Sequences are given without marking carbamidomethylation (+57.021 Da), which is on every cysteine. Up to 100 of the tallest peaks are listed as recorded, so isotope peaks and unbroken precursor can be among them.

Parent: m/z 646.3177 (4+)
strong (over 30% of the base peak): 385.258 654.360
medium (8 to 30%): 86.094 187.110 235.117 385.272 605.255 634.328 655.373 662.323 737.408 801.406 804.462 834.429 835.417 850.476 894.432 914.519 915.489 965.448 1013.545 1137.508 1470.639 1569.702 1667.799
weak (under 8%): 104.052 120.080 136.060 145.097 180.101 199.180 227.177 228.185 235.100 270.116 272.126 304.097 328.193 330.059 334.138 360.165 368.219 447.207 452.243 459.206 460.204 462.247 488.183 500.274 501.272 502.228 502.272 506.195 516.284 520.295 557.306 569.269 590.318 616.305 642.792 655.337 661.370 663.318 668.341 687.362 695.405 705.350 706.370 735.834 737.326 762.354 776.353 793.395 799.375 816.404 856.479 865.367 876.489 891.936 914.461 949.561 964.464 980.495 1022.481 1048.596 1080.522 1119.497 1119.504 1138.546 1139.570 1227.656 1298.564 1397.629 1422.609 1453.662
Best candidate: ATPHINAEMGDFADVVLM(+15.99)PGDPLR (confidence 99%)
Modified residues: oxidation on M18
Chemical formula: C112H176N30O36S2
Calculated mass: 2581.2305 Da
Intensity explained: 51%
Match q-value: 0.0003
Protein match: Purine nucleoside phosphorylase DeoD-type (deoD, P0ABP9)
Precursor neutral mass: 2581.242 Da
Peak annotations: y3 +PLR 385.26, y4 +D 500.27, y5 +G 557.31, y6 +P 654.36, y7 +M(+15.99) 801.41, y8 +L 914.46, y9 +V 1013.55, y11 +DV 1227.66, b5 520.30, b6 +N 634.33, b8 +AE 834.43, b9 +M 965.45, b10 +G 1022.48, b11 +D 1137.51, b12++ +F 642.79, b14 +AD 1470.64, b14++ 735.83, b15 +V 1569.70, y8-CH4SO 850.48, b5-H2O 502.27, b7-H2O 687.36, b8-H2O 816.40, b11-H2O 1119.50, b15-H2O++ 776.35, a2 145.10, int. MGD 304.10, int. DFA 334.14, int. PHIN 462.25, Imm-L/I 86.09, Imm-M 104.05, Imm-F 120.08

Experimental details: Organism: Escherichia coli. Sample conditions: extract: phosphopeptide enrichment. The proteins were cleaved with trypsin. The mass spectrometer used for acquisition was TripleTOF 5600.